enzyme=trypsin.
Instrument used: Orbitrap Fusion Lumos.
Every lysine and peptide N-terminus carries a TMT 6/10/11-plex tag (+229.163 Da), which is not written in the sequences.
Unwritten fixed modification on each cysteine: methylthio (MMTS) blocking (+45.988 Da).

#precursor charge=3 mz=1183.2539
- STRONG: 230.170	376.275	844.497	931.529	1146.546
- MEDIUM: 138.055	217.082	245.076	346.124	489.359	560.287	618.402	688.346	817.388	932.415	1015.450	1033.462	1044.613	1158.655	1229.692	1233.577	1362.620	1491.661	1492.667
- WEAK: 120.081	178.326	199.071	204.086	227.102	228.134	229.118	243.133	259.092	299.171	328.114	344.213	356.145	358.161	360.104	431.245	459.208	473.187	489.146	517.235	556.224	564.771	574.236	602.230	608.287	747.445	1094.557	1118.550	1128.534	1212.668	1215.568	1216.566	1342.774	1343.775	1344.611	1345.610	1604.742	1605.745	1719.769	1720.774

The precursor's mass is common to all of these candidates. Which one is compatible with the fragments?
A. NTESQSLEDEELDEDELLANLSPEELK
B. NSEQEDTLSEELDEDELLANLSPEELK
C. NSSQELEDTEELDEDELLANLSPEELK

Candidate B. Matched b and y ions stand at 17 for A, 23 for B and 17 for C.

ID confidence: very strong
Annotation: {"376.28": "y1", "489.36": "y2", "618.40": "y3", "747.45": "y4", "844.50": "y5", "931.53": "y6", "1044.61": "y7", "1158.66": "y8", "1229.69": "y9", "1342.77": "y10", "344.21": "b1", "431.25": "b2", "560.29": "b3", "688.35": "b4", "817.39": "b5", "932.42": "b6", "1033.46": "b7", "1146.55": "b8", "1233.58": "b9", "1362.62": "b10", "1491.66": "b11", "1604.74": "b12", "1719.77": "b13", "1212.67": "y9-NH3", "1015.45": "b7-H2O", "1128.53": "b8-H2O", "1215.57": "b9-H2O", "1344.61": "b10-H2O", "1118.55": "a8", "199.07": "internal SE-H2O", "217.08": "internal SE", "227.10": "internal PE", "228.13": "internal NL", "229.12": "internal LD", "243.13": "internal EL", "245.08": "internal ED", "259.09": "internal EE", "299.17": "internal LAN", "328.11": "internal EDT-H2O", "346.12": "internal EDT", "356.15": "internal PEE", "358.16": "internal ELD", "360.10": "internal DED", "459.21": "internal EDTL", "473.19": "internal LDED", "489.15": "internal DEDE", "230.17": "intact tag", "1216.57": "b9-H2O isotope", "1343.78": "y10 isotope", "1345.61": "b10-H2O isotope", "1492.67": "b11 isotope", "1605.75": "b12 isotope", "1720.77": "b13 isotope"}